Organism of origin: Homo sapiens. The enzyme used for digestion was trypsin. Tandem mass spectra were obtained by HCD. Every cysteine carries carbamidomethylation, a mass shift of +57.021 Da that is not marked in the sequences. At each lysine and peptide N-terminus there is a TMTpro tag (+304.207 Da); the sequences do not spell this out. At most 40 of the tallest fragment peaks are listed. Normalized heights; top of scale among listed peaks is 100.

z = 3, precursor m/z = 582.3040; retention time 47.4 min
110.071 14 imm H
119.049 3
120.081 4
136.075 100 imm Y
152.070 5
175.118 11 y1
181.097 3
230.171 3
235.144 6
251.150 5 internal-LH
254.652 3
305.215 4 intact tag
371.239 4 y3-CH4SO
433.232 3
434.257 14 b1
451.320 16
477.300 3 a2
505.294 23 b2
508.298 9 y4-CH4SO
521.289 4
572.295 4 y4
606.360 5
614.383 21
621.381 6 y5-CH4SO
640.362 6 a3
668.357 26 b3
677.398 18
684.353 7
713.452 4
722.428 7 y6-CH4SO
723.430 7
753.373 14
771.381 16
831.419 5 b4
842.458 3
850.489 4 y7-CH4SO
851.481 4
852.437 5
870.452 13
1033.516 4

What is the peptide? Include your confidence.
EAYYQTLHLM(ox)R (0.98)
Probably co-isolated: ESYSVYVYK [z=3] - y1 451.320, b2 521.289, y2 614.383, b3 684.353, y3 713.452, b4 771.381, b5 870.452, b6 1033.516